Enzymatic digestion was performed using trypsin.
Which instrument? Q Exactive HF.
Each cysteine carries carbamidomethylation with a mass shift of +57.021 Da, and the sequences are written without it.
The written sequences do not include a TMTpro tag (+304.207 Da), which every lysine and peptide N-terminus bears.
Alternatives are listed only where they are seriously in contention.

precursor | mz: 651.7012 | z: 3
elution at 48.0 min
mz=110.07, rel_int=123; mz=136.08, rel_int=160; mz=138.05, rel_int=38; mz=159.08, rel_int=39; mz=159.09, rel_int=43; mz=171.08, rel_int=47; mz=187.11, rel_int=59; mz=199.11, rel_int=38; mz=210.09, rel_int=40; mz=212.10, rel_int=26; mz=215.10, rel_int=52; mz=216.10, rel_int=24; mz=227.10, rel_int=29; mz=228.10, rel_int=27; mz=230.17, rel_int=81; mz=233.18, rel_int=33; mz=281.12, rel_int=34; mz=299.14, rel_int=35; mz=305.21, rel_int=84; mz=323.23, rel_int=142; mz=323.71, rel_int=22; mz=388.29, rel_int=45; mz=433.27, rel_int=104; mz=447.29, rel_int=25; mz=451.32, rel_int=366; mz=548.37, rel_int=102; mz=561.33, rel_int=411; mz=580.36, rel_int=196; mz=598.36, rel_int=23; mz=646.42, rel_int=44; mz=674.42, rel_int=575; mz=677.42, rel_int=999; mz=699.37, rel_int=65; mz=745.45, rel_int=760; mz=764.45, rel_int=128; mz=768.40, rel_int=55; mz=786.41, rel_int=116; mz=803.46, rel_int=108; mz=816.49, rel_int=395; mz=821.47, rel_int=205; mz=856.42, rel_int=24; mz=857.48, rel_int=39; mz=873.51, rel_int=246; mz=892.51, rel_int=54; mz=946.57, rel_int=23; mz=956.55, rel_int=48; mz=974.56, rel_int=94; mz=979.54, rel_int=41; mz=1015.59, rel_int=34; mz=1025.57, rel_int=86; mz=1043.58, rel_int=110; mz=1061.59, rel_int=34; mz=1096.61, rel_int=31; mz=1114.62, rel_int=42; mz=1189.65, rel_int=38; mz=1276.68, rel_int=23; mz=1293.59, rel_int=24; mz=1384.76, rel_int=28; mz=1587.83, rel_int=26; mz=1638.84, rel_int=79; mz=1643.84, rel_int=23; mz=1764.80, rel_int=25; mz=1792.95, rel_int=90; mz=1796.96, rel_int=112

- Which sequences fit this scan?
  QQLAAGTSAGSPEK (confidence 99%)

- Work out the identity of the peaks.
  int. GT 159.08
int. PE-CO 199.11
int. SAG 216.10
int. PE 227.10
tag ion 305.21
b1 433.27
y1 451.32
b2 561.33
y2 580.36
a3 646.42
b3 674.42
y3 677.42
b4 745.45
y4 764.45
y5-H2O 803.46
b5 816.49
y5 821.47
b6 873.51
y6 892.51
a7 946.57
b7-H2O 956.55
b7 974.56
y7 979.54
b8-H2O 1043.58
b8 1061.59
b9-H2O 1114.62
b10 1189.65
b11 1276.68

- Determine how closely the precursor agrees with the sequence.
  Error -0.3 ppm vs. calculated m/z 651.7014.

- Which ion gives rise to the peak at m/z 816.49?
  m/z 816.49, ion b5, the first 5 residues (QQLAA), charge 1+.